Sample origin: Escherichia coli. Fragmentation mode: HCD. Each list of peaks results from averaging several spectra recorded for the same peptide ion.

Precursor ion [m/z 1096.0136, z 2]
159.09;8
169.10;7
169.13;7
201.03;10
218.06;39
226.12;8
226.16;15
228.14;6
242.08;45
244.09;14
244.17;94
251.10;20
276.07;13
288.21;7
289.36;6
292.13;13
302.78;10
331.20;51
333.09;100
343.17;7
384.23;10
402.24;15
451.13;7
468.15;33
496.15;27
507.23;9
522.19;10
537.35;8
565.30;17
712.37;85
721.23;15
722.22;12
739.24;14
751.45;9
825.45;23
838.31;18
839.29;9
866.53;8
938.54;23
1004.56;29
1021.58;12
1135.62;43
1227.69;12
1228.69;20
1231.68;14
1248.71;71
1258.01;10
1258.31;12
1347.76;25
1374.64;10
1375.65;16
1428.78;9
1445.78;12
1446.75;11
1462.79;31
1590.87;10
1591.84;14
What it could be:
#1 GC(cam)DYQDVLNM(cam)LLFYASPK, near certain, 99%
Calculated mass: 2190.0126 Da
Source protein: Sorbitol-6-phosphate 2-dehydrogenase (srlD, P05707)
Protein positions: 224-241
Protein's organism: Escherichia coli
Stretches of unproven order: G1-C2, Q5-D6, L8-M10, P17-K18
Identified fragments:
ion	m/z
y2	244.17
y3	331.20
y4	402.24
y5	565.30
y6	712.37
y7	825.45
y8	938.54
b2	218.06
b3	333.09
b4	496.15
b6	739.24
b7	838.31
y2-H2O	226.16
y4-H2O	384.23
b6-H2O	721.23
b6-NH3	722.22
a4	468.15
internal LN	228.14
internal QD	244.09
internal C(cam)D	276.07
internal YQ	292.13
internal QDV	343.17
internal DYQD	522.19